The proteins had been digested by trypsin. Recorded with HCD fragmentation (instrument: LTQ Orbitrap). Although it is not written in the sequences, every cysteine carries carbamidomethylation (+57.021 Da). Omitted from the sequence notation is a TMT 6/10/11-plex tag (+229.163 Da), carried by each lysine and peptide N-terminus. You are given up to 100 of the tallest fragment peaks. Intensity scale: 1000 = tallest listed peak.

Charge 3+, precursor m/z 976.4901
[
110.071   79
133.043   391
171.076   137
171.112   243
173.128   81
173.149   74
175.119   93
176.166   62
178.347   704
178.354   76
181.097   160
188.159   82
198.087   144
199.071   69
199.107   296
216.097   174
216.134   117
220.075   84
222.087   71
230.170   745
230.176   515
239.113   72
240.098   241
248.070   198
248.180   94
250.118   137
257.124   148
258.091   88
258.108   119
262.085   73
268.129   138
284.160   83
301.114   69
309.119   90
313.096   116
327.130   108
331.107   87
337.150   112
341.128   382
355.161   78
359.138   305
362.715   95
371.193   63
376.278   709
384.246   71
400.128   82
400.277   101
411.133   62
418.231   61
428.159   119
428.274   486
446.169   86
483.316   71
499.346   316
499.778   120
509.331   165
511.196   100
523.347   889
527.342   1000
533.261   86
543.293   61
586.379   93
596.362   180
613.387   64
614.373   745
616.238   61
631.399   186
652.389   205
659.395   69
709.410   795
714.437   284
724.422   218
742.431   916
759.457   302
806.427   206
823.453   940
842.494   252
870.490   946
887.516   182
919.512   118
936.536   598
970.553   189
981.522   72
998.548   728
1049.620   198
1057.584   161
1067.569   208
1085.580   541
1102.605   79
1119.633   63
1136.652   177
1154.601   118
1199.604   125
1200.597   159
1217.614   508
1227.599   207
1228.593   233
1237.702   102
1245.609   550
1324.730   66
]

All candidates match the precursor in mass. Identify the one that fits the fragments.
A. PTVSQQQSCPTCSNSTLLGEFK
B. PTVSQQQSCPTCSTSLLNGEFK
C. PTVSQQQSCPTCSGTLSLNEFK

The answer is B, PTVSQQQSCPTCSTSLLNGEFK. Matched b and y ions stand at 14 for A, 18 for B and 13 for C.

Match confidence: confident
Peak annotations: 133.043: imm(C(cam)); 171.112: int PT-CO; 181.097: int PT-H2O; 198.087: int SQ-H2O; 199.107: int PT; 216.097: int SQ; 220.075: int SC-CO; 230.170: intact tag; 248.070: int SC; 257.124: int QQ; 258.091: int CP; 262.085: int TC; 301.114: int NGE; 341.128: int CPT-H2O; 359.138: int CPT; 376.278: y1; 400.277: a2; 428.274: b2; 446.169: int SCPT; 499.346: a3; 509.331: b3-H2O; 523.347: y2; 527.342: b3; 586.379: a4; 596.362: b4-H2O; 614.373: b4; 652.389: y3; 709.410: y4; 714.437: a5; 724.422: b5-H2O; 742.431: b5; 806.427: y5-NH3; 823.453: y5; 842.494: a6; 870.490: b6; 919.512: y6-NH3; 936.536: y6; 970.553: a7; 981.522: b7-NH3; 998.548: b7; 1049.620: y7; 1057.584: a8; 1067.569: b8-H2O; 1085.580: b8; 1119.633: y8-NH3; 1136.652: y8; 1217.614: a9; 1227.599: b9-H2O; 1228.593: b9-NH3; 1237.702: y9; 1245.609: b9; 1324.730: y10